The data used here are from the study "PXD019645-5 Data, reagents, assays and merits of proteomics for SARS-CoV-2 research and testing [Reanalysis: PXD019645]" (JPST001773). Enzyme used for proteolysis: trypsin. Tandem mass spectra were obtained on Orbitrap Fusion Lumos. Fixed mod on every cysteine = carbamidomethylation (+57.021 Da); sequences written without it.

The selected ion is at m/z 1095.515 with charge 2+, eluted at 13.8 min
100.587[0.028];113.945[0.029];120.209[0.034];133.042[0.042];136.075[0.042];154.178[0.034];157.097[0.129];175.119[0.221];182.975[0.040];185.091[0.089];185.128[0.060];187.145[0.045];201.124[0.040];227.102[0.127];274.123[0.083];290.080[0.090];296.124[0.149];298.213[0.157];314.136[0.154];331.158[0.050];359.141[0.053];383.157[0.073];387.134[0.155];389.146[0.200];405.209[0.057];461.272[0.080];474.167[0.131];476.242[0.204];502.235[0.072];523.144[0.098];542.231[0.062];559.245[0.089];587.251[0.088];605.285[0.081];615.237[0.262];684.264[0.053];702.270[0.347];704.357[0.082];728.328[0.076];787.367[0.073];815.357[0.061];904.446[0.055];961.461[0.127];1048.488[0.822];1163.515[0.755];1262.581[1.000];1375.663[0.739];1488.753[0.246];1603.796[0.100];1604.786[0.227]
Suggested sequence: SPECLDLLVDSGAEVEATER
Certainty: 99%
Runners-up: none in contention
PTMs: only the fixed ones
Elemental formula: C90H148N24O37S
Intensity explained: 81%
Residues the ladder does not order: S1-P2, A13-E14, T18-E19
Ions assigned:
100.587[0.028] "?";113.945[0.029] "?";120.209[0.034] "?";133.042[0.042] "imm C(cam)";136.075[0.042] "?";154.178[0.034] "?";157.097[0.129] "a2";175.119[0.221] "y1";182.975[0.040] "?";185.091[0.089] "b2";185.128[0.060] "?";187.145[0.045] "?";201.124[0.040] "?";227.102[0.127] "int(PE)";274.123[0.083] "int(CL)";290.080[0.090] "int(EC)";296.124[0.149] "b3-H2O";298.213[0.157] "?";314.136[0.154] "b3";331.158[0.050] "?";359.141[0.053] "?";383.157[0.073] "?";387.134[0.155] "int(PEC)";389.146[0.200] "int(CLD)";405.209[0.057] "y3";461.272[0.080] "?";474.167[0.131] "b4";476.242[0.204] "y4";502.235[0.072] "int(CLDL)";523.144[0.098] "?";542.231[0.062] "?";559.245[0.089] "?";587.251[0.088] "b5";605.285[0.081] "y5";615.237[0.262] "?";684.264[0.053] "b6-H2O";702.270[0.347] "b6";704.357[0.082] "y6";728.328[0.076] "int(PECLDL)";787.367[0.073] "a7";815.357[0.061] "b7";904.446[0.055] "y8";961.461[0.127] "y9";1048.488[0.822] "y10";1163.515[0.755] "y11";1262.581[1.000] "y12";1375.663[0.739] "y13";1488.753[0.246] "y14";1603.796[0.100] "y15";1604.786[0.227] "?"